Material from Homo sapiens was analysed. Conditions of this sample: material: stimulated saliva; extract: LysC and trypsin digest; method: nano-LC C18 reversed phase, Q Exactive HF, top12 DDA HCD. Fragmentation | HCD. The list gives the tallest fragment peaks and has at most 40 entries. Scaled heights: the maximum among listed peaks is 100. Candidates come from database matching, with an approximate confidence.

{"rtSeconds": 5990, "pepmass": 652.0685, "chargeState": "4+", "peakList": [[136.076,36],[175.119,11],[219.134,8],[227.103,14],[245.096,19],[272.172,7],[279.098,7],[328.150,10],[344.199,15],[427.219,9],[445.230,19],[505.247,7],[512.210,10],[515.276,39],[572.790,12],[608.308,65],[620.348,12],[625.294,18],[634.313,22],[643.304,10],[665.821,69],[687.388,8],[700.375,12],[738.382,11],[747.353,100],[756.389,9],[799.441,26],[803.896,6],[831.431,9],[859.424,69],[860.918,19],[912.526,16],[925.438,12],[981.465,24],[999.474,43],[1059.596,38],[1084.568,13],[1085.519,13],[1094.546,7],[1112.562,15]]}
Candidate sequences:
#1 EEDRIIEGGIYDADLNDERVQR | 0.99
Elemental formula: C108H173N33O42
Precursor error: +1.3 ppm
Explained intensity: 64%
Backbone bonds with an ion: 11 of 21
Protein's organism: Homo sapiens
Neutral mass: 2604.245 Da
What each peak is: 747.353 y12^2, 665.821 y11^2, 608.308 y10^2, 999.474 b9, 515.276 y8^2, 136.076 Imm-Y, 981.465 b9-H2O, 860.918 y15^2, 625.294 b5-H2O, 1112.562 b10, 344.199 y5^2, 1084.568 a10, 925.438 y16^2, 572.790 y9^2, 175.119 y1, 738.382 b6-H2O, 643.304 b5, 512.210 b4-H2O, 756.389 b6, 687.388 y5, 279.098 int. YD, 1094.546 b10-H2O, 803.896 y13^2